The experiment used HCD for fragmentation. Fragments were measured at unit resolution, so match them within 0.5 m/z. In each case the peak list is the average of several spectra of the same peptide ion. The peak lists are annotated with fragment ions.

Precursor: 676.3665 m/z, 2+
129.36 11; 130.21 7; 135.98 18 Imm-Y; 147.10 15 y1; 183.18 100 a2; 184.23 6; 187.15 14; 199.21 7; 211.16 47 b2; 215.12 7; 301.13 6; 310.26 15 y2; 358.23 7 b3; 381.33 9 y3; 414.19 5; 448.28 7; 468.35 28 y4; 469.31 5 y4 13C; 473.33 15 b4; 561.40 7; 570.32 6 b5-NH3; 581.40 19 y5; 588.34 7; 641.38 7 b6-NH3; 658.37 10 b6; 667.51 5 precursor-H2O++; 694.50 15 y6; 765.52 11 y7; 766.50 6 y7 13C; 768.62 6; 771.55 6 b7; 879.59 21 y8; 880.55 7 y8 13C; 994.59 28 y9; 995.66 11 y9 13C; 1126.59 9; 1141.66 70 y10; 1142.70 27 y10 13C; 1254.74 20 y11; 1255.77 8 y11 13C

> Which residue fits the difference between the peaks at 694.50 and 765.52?
Gap 71.02: alanine (A), residue mass 71.04.

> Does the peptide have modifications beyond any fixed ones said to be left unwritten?
The answer is no.

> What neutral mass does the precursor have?
Multiplying (m/z − 1.00728) by 2 gives a neutral mass of 1350.718 Da.

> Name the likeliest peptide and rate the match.
PLFDNALLSAYK
Probability: 99%

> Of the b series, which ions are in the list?
b2, b3, b4, b6 and b7.